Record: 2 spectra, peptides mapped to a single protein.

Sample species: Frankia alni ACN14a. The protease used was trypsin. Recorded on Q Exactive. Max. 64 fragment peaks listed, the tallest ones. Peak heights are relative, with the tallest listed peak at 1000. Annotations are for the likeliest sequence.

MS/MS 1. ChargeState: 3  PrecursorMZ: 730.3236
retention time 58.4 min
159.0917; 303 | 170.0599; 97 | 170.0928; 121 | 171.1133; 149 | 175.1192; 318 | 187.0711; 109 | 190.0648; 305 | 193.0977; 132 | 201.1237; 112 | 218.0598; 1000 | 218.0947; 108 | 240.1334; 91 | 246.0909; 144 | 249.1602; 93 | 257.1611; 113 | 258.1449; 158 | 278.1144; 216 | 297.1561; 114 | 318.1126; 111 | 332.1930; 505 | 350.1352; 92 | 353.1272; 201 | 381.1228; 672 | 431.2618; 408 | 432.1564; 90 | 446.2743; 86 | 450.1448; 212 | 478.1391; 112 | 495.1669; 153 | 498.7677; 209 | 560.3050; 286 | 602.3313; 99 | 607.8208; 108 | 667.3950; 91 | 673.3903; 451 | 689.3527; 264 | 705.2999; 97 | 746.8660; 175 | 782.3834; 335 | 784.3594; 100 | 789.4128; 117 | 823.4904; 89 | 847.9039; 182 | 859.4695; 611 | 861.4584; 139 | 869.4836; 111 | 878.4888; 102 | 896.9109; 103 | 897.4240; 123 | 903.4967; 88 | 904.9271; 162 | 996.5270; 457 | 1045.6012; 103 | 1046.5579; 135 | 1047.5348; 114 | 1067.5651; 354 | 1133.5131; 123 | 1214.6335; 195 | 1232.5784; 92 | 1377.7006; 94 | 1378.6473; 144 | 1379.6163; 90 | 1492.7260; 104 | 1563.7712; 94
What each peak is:
332.1930,y3 +GQK
431.2618,y4 +V
560.3050,y5 +E
673.3903,y6 +L
859.4695,y7 +W
996.5270,y8 +H
498.7677,y8 2+
1067.5651,y9 +A
1214.6335,y10 +F
607.8208,y10 2+
1377.7006,y11 +Y
689.3527,y11 2+
1492.7260,y12 +D
746.8660,y12 2+
1563.7712,y13 +A
782.3834,y13 2+
847.9039,y14 2+ +M
904.9271,y15 2+ +N
218.0598,b2 +C(cam)G
381.1228,b3 +Y
495.1669,b4 +N
257.1611,y2-H2O
258.1449,y2-NH3
478.1391,b4-NH3
190.0648,a2
353.1272,a3
187.0711,internal-AD
218.0947,internal-NM-CO
246.0909,internal-NM
278.1144,internal-YN
318.1126,internal-MAD
350.1352,internal-ADY
432.1564,internal-NMAD
159.0917,imm(W)
Ranking:
#1 C(cam)GYNMADYFAHWLEVGQK	99%

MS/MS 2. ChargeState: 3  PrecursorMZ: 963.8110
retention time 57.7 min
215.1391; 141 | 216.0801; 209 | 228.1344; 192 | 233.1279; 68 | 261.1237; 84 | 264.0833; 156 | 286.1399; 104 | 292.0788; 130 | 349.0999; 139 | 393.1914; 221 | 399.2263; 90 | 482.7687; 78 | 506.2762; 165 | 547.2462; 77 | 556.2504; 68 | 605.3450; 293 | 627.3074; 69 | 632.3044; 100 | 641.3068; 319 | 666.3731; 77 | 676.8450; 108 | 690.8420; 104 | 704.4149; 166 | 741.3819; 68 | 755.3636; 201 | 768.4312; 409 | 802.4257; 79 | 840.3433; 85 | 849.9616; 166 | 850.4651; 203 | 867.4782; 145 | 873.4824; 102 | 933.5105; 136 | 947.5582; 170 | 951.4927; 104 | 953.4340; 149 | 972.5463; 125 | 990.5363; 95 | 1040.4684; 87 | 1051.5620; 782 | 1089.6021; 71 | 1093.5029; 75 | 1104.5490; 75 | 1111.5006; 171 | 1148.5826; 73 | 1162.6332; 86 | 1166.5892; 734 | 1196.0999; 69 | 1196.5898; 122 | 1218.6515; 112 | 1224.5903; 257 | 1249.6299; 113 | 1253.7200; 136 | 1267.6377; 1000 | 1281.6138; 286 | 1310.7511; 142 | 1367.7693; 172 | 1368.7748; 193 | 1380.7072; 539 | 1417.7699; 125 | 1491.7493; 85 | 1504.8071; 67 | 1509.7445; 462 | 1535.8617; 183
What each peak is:
393.1914,y3 +SMR
506.2762,y4 +I
605.3450,y5 +V
704.4149,y6 +V
867.4782,y7 +Y
482.7687,y8 2+ +P
1051.5620,y9 +S
1166.5892,y10 +D
1267.6377,y11 +T
1380.7072,y12 +I
292.0788,b2 +C(cam)M
349.0999,b3 +G
840.3433,b8
953.4340,b9 +I
1040.4684,b10 +S
1111.5006,b11 +A
556.2504,b11 2+
1224.5903,b12 +L
1281.6138,b13 +G
641.3068,b13 2+
690.8420,b14 2+ +V
755.3636,b15 2+ +E
1148.5826,y10-H2O
1249.6299,y11-H2O
1491.7493,y13-H2O
547.2462,b11-H2O 2+
632.3044,b13-H2O 2+
264.0833,a2
1196.5898,a12
215.1391,internal-IT
233.1279,internal-PY-CO
261.1237,internal-PY
286.1399,internal-GVE
399.2263,internal-LGVE
Ranking:
#1 C(cam)MGPLGSHISALGVEITDSPYVVISMR	99%

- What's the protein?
  Phosphoenolpyruvate carboxykinase [GTP] (pckG, Q0RCJ7).

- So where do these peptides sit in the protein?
  CMGPLGSHISALGVEITDSPYVVISMR (132-158), CGYNMADYFAHWLEVGQK (470-487).

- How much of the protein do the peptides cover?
  7% coverage, from 45 of 607 residues.